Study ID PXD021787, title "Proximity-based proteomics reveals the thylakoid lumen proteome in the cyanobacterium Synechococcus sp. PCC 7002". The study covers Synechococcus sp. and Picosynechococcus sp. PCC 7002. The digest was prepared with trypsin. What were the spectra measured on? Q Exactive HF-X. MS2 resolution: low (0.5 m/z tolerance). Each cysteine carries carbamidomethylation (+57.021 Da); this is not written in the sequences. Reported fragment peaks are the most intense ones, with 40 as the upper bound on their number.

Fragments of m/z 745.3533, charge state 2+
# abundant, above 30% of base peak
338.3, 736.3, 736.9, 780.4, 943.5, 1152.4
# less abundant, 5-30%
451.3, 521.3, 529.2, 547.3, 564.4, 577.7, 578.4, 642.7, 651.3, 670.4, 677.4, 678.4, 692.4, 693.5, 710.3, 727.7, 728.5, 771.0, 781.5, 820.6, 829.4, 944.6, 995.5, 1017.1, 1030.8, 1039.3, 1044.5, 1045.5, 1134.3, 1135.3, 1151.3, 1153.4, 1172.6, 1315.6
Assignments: y2 (338.3) | y3 (451.3) | y4 (564.4) | y5 (693.5) | y6 (780.4) | y7 (943.5) | y8 (1044.5) | y9 (1172.6) | y10++ (651.3) | b6 (710.3) | b9 (1039.3) | b10 (1152.4) | b11 (1315.6) | y9-H2O++ (577.7) | b5-H2O (529.2) | b6-H2O (692.4) | b5 or y4-NH3 (547.3) | prec-H2O++ (736.3) | y6 13C (781.5) | y7 13C (944.6) | y8 13C (1045.5) | b10 13C (1153.4)
Shortlist:
  GMEQTYSELIYR | 99%
Mass error: +0.1 ppm
Share of listed intensity explained: 67%
Cleavages seen: 10 of 11
From protein: Argininosuccinate synthase (argG, B1XN65)
Residues: 304-315
Observed mass: 1488.692 Da
Order not fixed by the main ion series: G1-M2